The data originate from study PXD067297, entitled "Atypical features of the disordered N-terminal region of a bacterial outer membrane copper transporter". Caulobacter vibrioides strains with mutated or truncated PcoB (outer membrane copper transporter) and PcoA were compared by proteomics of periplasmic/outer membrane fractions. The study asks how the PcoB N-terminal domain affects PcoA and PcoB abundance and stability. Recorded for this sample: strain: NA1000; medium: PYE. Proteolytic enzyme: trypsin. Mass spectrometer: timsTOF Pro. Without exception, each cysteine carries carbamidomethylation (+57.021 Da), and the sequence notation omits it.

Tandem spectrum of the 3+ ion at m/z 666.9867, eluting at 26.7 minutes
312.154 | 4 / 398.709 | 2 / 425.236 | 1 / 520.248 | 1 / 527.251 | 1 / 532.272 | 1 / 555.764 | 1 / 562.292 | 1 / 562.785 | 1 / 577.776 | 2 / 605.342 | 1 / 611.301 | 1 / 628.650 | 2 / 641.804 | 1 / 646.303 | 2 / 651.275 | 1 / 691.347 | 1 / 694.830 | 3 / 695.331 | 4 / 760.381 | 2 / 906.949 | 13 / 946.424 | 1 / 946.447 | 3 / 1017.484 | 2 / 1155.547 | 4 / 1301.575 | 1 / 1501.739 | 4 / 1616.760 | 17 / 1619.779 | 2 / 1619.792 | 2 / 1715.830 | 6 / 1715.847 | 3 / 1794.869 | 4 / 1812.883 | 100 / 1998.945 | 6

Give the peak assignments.
internal PVD 312.154, internal PVDL 425.236, y4 532.272, b11 2+ 555.764, y10 2+ 577.776, b6 611.301, y17 3+ 628.650, y11 2+ 646.303, y12 2+ 694.830, y12 2+ M+1 695.331, y6 760.381, y16 2+ 906.949, y8 946.447, y9 1017.484, y13 1501.739, y14 1616.760, y15 1715.830, y16-H2O 1794.869, y16 1812.883, prec 1998.945

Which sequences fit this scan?
* DAPVDLPHHAGELDVERE 0.99